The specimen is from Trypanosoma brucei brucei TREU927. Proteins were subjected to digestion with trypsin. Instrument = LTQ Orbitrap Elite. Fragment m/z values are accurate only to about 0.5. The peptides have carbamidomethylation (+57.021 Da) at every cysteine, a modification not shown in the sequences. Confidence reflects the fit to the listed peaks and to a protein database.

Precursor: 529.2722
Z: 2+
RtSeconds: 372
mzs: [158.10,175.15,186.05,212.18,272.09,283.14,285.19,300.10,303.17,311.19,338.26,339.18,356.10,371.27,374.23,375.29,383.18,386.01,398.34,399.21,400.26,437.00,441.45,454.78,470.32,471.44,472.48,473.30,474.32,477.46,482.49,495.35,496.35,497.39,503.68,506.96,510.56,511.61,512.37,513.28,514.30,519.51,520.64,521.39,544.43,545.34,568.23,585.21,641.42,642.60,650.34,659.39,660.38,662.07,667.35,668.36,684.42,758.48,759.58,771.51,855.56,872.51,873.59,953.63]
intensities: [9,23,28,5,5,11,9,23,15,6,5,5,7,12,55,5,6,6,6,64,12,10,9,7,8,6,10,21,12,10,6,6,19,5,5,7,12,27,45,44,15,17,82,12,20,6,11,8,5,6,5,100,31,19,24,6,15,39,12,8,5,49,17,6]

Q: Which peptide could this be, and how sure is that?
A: NANVDAVAQR (confidence 99%)

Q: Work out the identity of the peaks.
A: 659.39 is y6, 520.64 is prec-H2O 2+, 399.21 is b4, 374.23 is y3, 872.51 is y8, 758.48 is y7, 660.38 is y6 iso1, 186.05 is b2, 667.35 is b7-NH3, 300.10 is b3, 175.15 is y1, 473.30 is y4, 544.43 is y5, 496.35 is b5-H2O, 873.59 is y8 iso1, 684.42 is b7, 514.30 is b5, 303.17 is y2, 371.27 is a4, 400.26 is b4 iso1, 759.58 is y7 iso1, 283.14 is b3-NH3, 568.23 is b6-NH3, 437.00 is y8 2+, 472.48 is y9 2+, 158.10 is a2 or y1-NH3, 285.19 is y2-H2O, 585.21 is b6, 668.36 is b7-NH3 iso1, 545.34 is y5 iso1, 641.42 is y6-H2O, 497.39 is b5-H2O iso1, 272.09 is a3, 375.29 is y3 iso1

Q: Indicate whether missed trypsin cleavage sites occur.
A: It has none.